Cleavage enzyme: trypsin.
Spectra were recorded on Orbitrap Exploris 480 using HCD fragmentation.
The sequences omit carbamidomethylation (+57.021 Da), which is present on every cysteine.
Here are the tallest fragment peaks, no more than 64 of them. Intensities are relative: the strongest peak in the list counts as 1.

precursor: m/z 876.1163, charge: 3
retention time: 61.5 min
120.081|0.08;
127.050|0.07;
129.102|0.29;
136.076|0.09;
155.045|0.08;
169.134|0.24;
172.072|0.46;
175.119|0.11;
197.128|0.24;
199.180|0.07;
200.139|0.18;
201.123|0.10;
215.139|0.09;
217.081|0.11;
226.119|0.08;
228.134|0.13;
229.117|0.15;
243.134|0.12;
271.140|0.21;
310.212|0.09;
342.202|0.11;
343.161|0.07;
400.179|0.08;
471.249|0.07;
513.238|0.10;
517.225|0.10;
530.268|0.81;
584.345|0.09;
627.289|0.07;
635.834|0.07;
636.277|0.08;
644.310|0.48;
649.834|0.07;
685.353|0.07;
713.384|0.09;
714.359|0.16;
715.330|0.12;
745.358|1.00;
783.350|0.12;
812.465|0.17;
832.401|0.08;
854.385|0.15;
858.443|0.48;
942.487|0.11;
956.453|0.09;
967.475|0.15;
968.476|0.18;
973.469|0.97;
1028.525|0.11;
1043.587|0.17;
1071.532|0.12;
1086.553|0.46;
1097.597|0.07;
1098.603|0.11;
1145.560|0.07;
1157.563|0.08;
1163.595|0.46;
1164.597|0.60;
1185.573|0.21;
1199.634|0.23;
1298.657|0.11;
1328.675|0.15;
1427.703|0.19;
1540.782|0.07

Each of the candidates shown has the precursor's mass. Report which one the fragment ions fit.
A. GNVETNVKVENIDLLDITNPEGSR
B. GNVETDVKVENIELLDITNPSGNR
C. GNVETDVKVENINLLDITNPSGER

The answer is GNVETDVKVENIELLDITNPSGNR, option B.

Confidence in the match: high, 99%
Peak labels:
y7: 745.358
y9: 973.469
y5: 530.268
y6: 644.310
y8: 858.443
b2: 172.072
y10: 1086.553
internal IT-H2O: 197.128
y11: 1199.634
b3: 271.140
b11: 1185.573
b13: 1427.703
internal NI-CO: 200.139
b13 2+: 714.359
y12: 1328.675
internal VE: 229.117
internal NI: 228.134
b10: 1071.532
b7: 715.330
internal IE: 243.134
y1: 175.119
internal LLD: 342.202
internal TD: 217.081
b12: 1298.657
b9: 942.487
internal VE-CO: 201.123
y5-NH3: 513.238
internal IT: 215.139
b2-NH3: 155.045
b4: 400.179
b14: 1540.782
b12 2+: 649.834
y6-NH3: 627.289
internal NVE: 343.161